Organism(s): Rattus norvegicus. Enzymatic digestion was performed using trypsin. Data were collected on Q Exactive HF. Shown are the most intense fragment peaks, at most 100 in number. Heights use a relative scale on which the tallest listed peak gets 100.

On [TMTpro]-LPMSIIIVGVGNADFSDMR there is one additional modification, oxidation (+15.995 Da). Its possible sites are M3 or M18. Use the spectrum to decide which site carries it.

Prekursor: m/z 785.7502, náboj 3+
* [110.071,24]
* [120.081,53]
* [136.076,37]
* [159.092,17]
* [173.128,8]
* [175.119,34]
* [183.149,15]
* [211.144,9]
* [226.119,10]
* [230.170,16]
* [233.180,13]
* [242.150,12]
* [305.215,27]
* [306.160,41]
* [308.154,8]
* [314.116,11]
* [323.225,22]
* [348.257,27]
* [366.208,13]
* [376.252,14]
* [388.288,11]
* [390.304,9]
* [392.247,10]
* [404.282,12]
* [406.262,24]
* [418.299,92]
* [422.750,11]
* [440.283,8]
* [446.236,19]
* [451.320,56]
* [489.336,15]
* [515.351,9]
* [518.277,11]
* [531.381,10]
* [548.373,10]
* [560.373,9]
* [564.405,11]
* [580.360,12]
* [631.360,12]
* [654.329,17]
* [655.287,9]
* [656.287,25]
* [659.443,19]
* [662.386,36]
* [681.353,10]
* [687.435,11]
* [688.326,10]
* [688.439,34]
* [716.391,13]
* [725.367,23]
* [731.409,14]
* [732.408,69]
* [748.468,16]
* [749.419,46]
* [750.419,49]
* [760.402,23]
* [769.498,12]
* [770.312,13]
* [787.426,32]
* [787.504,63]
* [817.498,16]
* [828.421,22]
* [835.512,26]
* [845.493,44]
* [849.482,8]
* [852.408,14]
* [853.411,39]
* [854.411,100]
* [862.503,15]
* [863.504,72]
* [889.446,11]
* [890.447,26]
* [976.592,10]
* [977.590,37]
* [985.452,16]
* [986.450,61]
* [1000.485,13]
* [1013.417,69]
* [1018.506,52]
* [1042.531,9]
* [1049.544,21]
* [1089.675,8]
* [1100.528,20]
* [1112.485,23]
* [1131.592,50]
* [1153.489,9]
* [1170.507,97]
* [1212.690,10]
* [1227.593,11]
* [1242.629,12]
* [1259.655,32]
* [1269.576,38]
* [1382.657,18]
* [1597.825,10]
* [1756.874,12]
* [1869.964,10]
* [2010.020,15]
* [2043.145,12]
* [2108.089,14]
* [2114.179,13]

Site = M3; peptide = [TMTpro]-LPM[Oxidation]SIIIVGVGNADFSDMR. For y2 at 306.160, b3 at 662.386 and b4 at 749.419, M3 gives a match and placement on M18 gives none.

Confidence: firm, 99%
Marked peaks:
  120.081 immonium F
  175.119 y1
  305.215 tag ion
  306.160 y2
  390.304 a1
  418.299 b1
  515.351 b2
  655.287 y5
  662.386 b3
  731.409 b4-18
  749.419 b4
  770.312 y6
  862.503 b5